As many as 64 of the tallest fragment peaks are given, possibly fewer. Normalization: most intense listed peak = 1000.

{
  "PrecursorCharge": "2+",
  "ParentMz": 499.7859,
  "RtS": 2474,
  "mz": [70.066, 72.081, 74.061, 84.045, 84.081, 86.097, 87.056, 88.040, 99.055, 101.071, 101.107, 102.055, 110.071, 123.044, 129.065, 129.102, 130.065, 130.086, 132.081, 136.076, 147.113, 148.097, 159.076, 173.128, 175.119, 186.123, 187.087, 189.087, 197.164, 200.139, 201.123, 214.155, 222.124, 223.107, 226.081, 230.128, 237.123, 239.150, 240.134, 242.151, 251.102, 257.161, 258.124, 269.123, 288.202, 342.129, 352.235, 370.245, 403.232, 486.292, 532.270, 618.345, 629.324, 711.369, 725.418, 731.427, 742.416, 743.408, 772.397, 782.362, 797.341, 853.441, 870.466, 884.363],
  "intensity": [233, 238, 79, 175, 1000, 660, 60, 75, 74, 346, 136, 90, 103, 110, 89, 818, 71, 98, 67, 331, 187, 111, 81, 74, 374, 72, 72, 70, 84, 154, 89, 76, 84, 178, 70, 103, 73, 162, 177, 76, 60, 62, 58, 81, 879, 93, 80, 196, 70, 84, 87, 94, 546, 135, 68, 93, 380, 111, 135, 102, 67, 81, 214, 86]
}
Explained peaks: 175.119 y1, 288.202 y2, 403.232 y3, 532.270 y4, 629.324 y5, 742.416 y6, 870.466 y7, 257.161 b2, 370.245 b3, 711.369 b6, 258.124 y4-NH3++, 853.441 y7-NH3, 239.150 b2-H2O, 240.134 b2-NH3, 352.235 b3-H2O, 101.107 a1, 214.155 int QL-CO, 242.151 int QL, 342.129 int PED, 70.066 imm(P), 84.045 imm(E-H2O), 84.081 imm(K-NH3), 86.097 imm(L/I), 88.040 imm(D), 101.071 imm(Q), 102.055 imm(E)
Ranked matches:
* KQLPEDIR, probability 0.99
Chemical formula: C43H75N13O14 | Calculated monoisotopic mass: 997.5556 Da | Error: +1.6 ppm | Intensity explained: 58% | Observed mass: 997.557 Da | Residues the ladder does not order: none

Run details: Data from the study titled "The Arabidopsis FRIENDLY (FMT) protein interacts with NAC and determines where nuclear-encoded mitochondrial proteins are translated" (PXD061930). Sample source (organism): Arabidopsis thaliana. Recorded for this sample: material: seedlings; time: 8 days growth, 6 h biotin labelling; medium: liquid medium; extract: streptavidin-purified biotinylated proteins, on-bead trypsin digest. Protease for the digest: trypsin. Instrument = Q Exactive Plus.